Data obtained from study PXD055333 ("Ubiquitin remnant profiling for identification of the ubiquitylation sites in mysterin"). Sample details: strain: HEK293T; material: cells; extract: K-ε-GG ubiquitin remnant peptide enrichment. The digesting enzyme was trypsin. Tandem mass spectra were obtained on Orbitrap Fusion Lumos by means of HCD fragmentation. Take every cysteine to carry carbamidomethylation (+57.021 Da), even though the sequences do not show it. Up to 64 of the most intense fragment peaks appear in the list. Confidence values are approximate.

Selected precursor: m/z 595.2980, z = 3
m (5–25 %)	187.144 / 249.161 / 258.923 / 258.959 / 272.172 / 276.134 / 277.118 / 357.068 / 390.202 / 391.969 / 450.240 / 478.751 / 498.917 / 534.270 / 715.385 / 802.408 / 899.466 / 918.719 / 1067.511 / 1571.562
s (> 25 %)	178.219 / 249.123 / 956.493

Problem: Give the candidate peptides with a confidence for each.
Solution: FELYFQGPSSNK[GG]PR (confidence 99%)

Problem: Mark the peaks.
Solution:
* 956.493 = y_8
* 249.123 = a_2
* 277.118 = b_2
* 899.466 = y_7
* 272.172 = y_2
* 715.385 = y_5
* 276.134 = internal-FQ
* 802.408 = y_6
* 534.270 = y_9-NH3^2
* 450.240 = y_7^2
* 478.751 = y_8^2
* 1067.511 = y_9-NH3
* 390.202 = b_3